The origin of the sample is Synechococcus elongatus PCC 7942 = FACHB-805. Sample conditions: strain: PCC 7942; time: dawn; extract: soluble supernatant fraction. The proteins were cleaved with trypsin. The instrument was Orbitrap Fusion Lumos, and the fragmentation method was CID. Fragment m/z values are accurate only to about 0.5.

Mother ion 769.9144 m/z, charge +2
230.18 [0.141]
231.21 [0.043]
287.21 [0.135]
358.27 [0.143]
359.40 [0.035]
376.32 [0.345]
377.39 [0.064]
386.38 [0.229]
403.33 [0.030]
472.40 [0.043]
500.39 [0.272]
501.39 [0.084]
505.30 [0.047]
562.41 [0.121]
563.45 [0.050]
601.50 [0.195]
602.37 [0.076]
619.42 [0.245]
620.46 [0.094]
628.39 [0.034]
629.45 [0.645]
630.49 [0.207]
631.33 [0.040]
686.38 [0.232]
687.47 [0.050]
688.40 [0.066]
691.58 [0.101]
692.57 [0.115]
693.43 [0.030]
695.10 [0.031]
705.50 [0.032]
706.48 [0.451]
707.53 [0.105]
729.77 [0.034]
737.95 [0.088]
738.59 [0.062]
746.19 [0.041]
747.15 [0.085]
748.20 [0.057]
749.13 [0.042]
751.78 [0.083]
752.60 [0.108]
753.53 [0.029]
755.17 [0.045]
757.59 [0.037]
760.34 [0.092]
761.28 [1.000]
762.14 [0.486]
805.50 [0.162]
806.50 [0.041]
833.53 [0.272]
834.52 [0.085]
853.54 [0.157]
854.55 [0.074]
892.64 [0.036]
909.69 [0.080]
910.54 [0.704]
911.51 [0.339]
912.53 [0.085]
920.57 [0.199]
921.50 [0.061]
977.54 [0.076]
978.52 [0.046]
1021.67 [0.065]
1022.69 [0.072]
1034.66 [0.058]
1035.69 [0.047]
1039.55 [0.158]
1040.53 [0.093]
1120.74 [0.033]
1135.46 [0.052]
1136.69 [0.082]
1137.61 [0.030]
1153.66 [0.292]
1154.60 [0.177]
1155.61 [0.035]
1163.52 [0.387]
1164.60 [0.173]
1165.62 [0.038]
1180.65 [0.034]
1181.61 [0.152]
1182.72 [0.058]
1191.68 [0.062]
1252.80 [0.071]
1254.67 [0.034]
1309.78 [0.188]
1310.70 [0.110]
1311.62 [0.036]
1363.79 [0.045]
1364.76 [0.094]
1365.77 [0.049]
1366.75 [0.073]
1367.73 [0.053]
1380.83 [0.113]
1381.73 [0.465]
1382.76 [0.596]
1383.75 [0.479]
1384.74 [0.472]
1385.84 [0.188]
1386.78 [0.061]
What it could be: {"(tmt)-GVNEGFSGGEK(tmt)": "confident, 99%"}
Modifications: a TMT 6/10/11-plex tag on the N-terminus and a TMT 6/10/11-plex tag on K11; Calculated monoisotopic mass: 1537.8142 Da; Share of listed intensity explained: 60%; Bond coverage: 10 of 10; From protein: Iron-regulated ABC transporter ATPase subunit SufC (Synpcc7942_1736, Q31MF3); Species: Synechococcus elongatus
Peak annotations: 287.21 (b1) | 358.27 (a2 or y1-H2O) | 376.32 (y1) | 377.39 (y1 13C) | 386.38 (b2) | 472.40 (a3) | 500.39 (b3) | 501.39 (b3 13C) | 505.30 (y2) | 562.41 (y3) | 563.45 (y3 13C) | 601.50 (a4 or y4-H2O) | 619.42 (y4) | 620.46 (y4 13C) | 629.45 (b4) | 630.49 (b4 13C) | 686.38 (b5) | 687.47 (b5 13C) | 688.40 (y5-H2O) | 706.48 (y5) | 707.53 (y5 13C) | 761.28 (parent-H2O++) | 805.50 (a6) | 833.53 (b6) | 834.52 (b6 13C) | 853.54 (y6) | 854.55 (y6 13C) | 910.54 (y7) | 911.51 (y7 13C) | 920.57 (b7) | 921.50 (b7 13C) | 977.54 (b8) | 978.52 (b8 13C) | 1021.67 (y8-H2O) | 1034.66 (b9) | 1035.69 (b9 13C) | 1039.55 (y8) | 1040.53 (y8 13C) | 1136.69 (y9-NH3) | 1137.61 (y9-NH3 13C) | 1153.66 (y9) | 1154.60 (y9 13C) | 1163.52 (b10) | 1164.60 (b10 13C) | 1252.80 (y10)